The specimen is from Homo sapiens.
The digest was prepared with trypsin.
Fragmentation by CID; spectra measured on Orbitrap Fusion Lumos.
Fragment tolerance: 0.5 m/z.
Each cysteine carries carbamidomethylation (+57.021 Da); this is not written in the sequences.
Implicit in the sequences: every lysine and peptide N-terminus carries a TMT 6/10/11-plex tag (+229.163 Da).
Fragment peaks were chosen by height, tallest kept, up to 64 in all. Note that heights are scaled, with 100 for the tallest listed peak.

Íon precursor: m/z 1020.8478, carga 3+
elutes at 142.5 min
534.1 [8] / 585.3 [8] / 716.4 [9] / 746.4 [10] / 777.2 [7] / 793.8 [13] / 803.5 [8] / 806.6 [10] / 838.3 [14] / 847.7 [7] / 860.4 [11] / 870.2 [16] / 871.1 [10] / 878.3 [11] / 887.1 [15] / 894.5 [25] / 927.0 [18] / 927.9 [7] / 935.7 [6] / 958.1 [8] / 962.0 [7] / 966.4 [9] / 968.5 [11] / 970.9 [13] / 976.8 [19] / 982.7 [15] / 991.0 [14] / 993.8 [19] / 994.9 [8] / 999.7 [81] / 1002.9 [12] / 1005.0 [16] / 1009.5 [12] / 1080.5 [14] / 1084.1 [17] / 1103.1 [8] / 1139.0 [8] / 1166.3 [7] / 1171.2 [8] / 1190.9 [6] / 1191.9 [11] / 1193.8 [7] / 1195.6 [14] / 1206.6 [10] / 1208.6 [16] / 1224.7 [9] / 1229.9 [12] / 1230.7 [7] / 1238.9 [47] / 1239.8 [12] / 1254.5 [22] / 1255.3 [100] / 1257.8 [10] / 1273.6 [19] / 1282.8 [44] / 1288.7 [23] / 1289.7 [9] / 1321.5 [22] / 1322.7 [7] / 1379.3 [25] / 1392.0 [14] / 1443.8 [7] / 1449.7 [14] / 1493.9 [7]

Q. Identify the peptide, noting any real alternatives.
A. ELLTM[+15.9949]QLVDWHQLQADSFIQDER
Chance of being right: 99%

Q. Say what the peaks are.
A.
894.5: y7
1009.5: y8
1080.5: y9
1208.6: y10
1449.7: y12
793.8: y13^2+
887.1: y14^2+
993.8: y16^2+
1238.9: y20^2+
585.3: b3
1288.7: b9
806.6: b11^2+
927.0: b13^2+
991.0: b14^2+
1084.1: b16^2+
1257.8: b19^2+
1379.3: b21^2+
1443.8: b22^2+
935.7: y15-H2O^2+
1321.5: y11 or b20^2+
1289.7: b9 isotope